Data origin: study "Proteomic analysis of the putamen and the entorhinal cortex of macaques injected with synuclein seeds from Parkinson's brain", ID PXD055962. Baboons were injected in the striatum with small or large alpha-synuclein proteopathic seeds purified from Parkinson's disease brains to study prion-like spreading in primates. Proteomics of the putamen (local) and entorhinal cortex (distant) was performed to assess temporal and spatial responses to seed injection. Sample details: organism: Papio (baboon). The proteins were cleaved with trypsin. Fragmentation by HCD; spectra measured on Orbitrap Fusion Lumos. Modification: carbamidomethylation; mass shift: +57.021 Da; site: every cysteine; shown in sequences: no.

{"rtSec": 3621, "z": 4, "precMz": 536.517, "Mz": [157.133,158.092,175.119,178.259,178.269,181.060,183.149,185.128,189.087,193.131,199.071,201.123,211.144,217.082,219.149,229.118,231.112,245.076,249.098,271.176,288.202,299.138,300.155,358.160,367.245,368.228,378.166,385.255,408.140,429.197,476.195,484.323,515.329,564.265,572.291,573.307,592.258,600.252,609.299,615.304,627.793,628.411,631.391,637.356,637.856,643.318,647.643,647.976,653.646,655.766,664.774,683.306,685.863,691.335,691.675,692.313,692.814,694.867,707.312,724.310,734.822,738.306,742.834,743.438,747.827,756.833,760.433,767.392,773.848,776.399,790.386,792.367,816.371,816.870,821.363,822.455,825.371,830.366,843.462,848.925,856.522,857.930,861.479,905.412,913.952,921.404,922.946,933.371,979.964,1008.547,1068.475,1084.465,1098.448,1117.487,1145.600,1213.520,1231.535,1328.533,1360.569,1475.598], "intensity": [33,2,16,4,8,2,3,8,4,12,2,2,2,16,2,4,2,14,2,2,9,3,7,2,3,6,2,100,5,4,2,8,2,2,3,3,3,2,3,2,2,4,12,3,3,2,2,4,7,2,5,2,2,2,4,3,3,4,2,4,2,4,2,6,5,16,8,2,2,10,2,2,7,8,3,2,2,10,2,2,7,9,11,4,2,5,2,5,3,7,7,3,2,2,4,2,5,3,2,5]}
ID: ALDEYYDKHFTEFVPLR
Confidence: 99%
Could also be: nothing close
Modifications: none | Elemental formula: C101H143N23O29 | Theoretical neutral mass: 2142.0422 Da | Bonds covered: 16 of 16 | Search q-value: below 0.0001 | Source protein: V-type proton ATPase catalytic subunit A (ATP6V1A, A0A096NZ40) | Residues: 460-476 | Stretches of unproven order: none
Fragment annotation:
  175.119 y(1)
  288.202 y(2)
  385.255 y(3)
  193.131 y(3)^2
  484.323 y(4)
  631.391 y(5)
  760.433 y(6)
  861.479 y(7)
  1008.547 y(8)
  1145.600 y(9)
  573.307 y(9)^2
  637.356 y(10)^2
  694.867 y(11)^2
  776.399 y(12)^2
  857.930 y(13)^2
  572.291 y(13)^3
  615.304 y(14)^3
  979.964 y(15)^2
  653.646 y(15)^3
  691.335 y(16)^3
  185.128 b(2)
  300.155 b(3)
  429.197 b(4)
  592.258 b(5)
  692.313 b(11)^2
  756.833 b(12)^2
  830.366 b(13)^2
  158.092 y(1)-NH3
  271.176 y(2)-NH3
  367.245 y(3)-H2O
  368.228 y(3)-NH3
  843.462 y(7)-H2O
  685.863 y(11)-H2O^2
  767.392 y(12)-H2O^2
  848.925 y(13)-H2O^2
  1117.487 b(9)-H2O
  683.306 b(11)-H2O^2
  747.827 b(12)-H2O^2
  821.363 b(13)-H2O^2
  157.133 a(2)
  564.265 a(5)
  183.149 internal PL-CO
  201.123 internal LD-CO
  211.144 internal PL
  217.082 internal DE-CO
  229.118 internal LD
  245.076 internal DE
  358.160 internal LDE
  378.166 internal FTE
  408.140 internal DEY
  637.856 y(10)^2 13C
  691.675 y(16)^3 13C
  692.814 b(11)^2 13C